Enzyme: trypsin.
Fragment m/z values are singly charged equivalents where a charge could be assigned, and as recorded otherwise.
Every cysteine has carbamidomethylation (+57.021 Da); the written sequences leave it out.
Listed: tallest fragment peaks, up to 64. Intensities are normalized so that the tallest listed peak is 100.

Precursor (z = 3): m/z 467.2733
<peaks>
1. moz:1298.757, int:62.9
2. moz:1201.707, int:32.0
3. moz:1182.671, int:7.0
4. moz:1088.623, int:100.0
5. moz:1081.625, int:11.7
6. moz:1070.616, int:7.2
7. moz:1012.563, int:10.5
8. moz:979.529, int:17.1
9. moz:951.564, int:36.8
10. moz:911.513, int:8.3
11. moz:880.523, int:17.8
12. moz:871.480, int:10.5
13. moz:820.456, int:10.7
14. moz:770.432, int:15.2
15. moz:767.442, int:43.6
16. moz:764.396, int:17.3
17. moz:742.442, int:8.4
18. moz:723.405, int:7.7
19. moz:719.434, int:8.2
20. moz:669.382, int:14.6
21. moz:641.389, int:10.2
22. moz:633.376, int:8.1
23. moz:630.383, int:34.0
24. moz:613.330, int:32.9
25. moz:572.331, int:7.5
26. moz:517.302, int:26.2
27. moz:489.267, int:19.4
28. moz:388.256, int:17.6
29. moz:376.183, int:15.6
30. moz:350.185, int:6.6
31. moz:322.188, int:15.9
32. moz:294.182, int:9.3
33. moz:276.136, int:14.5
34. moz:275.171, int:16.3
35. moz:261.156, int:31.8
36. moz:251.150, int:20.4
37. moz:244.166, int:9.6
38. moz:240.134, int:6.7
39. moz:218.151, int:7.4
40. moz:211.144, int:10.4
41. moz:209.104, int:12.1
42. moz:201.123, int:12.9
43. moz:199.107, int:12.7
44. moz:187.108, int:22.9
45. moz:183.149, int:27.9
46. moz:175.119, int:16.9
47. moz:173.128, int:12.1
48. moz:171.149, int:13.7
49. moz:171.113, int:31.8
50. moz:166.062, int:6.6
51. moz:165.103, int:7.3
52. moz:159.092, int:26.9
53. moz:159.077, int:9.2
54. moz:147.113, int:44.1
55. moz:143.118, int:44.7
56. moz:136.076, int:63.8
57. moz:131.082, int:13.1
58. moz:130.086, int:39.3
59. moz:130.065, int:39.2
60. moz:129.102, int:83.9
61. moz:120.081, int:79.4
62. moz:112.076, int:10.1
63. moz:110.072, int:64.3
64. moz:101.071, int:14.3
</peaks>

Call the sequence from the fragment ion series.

The 3+ precursor ion, m/z 467.2733, has neutral mass 1398.798 Da.

Here is the y series, read from the C-terminus and starting from water plus a proton (19.018):
y1 147.113: +128.095 = K
y2 218.151: +71.038 = A
y3 275.171: +57.020 = G
y4 388.256: +113.085 = L/I
y5 517.302: +129.046 = E
y6 630.383: +113.081 = L/I
y7 767.442: +137.059 = H
y8 880.523: +113.081 = L/I
y9 951.564: +71.041 = A
y10 1088.623: +137.059 = H
y11 1201.707: +113.084 = L/I
y12 1298.757: +97.050 = P
From the last y ion to the whole peptide (MH+): 101.05 = T

b series (read from the N-terminus; start 1.007, a proton):
b2 199.107: +198.100 = possibly P + T
b? 633.376: +434.269 = an open gap
b? 770.432: +137.056 = H
b? 1012.563: +242.131 = possibly E + L/I, or K + N
b? 1182.671: +170.108 = possibly A + V, or G + L/I
Going from the last b ion to the whole peptide (MH+ minus water): 199.12 = possibly A + K

Match: TPLHALHLELGAK, calculated mass 1398.798 Da. Telling L from I takes more than these masses.

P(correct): 0.99
Ions assigned:
y1 147.113
y2 218.151
y3 275.171
y4 388.256
y5 517.302
y6 630.383
y7 767.442
y8 880.523
y9 951.564
y10 1088.623
y11 1201.707
y12 1298.757
b2 199.107
b6 633.376
b7 770.432
b9 1012.563
b11 1182.671
y1-H2O 129.102
y1-NH3 130.086
y2-NH3 201.123
y10-H2O 1070.616
b3-H2O 294.182
a2 171.113
a7 742.442
int. PL-CO 183.149
int. HA 209.104
int. PL 211.144
int. LH 251.150
int. LHA 322.188
int. PLHALH 669.382
imm H 110.072